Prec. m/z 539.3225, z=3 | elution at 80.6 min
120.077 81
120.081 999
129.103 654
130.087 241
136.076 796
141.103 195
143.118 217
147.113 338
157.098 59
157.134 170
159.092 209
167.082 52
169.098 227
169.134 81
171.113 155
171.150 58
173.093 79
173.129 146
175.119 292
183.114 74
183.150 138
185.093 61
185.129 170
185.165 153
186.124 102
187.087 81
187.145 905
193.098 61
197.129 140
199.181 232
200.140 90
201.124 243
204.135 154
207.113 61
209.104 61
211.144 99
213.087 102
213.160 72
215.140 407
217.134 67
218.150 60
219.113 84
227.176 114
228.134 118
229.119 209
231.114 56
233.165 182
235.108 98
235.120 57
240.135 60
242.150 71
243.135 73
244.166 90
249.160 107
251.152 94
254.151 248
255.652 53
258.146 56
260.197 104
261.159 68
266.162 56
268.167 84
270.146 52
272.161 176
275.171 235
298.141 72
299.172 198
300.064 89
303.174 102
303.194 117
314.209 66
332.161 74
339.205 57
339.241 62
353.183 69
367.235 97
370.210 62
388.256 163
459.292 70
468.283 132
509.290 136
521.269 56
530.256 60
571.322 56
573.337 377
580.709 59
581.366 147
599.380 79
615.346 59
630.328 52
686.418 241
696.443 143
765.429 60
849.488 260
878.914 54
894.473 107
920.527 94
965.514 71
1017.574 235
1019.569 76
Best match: TLVATLPAYLNALAGK
P(correct): 99%
Chemical formula: C75H126N18O21 | Theoretical neutral mass: 1614.9345 Da | Intensity explained: 47% | Bonds covered: 12 of 15 | Neutral mass: 1614.946 Da
Interpreted peaks: y1-H2O = 129.103, y1-NH3 = 130.087, imm(Y) = 136.076, y1 = 147.113, y2-H2O = 186.124, a2 = 187.145, b2-H2O = 197.129, y2 = 204.135, b2 = 215.140, int. LAG = 242.150, int. VAT-H2O = 254.151, y3-NH3 = 258.146, int. VAT = 272.161, y3 = 275.171, int. LNA = 299.172, b3 = 314.209, int. PAY = 332.161, b4-H2O = 367.235, int. NALA = 370.210, y4 = 388.256, y5 = 459.292, b5-H2O = 468.283, y10 2+ = 509.290, y6 = 573.337, b6-H2O = 581.366, b6 = 599.380, int. PAYLNA = 630.328, y7 = 686.418, y8 = 849.488, y9 = 920.527, y10 = 1017.574

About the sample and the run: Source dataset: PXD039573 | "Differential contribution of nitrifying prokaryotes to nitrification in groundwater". Digested with trypsin. Mass spectrometer Q Exactive HF, fragmentation HCD.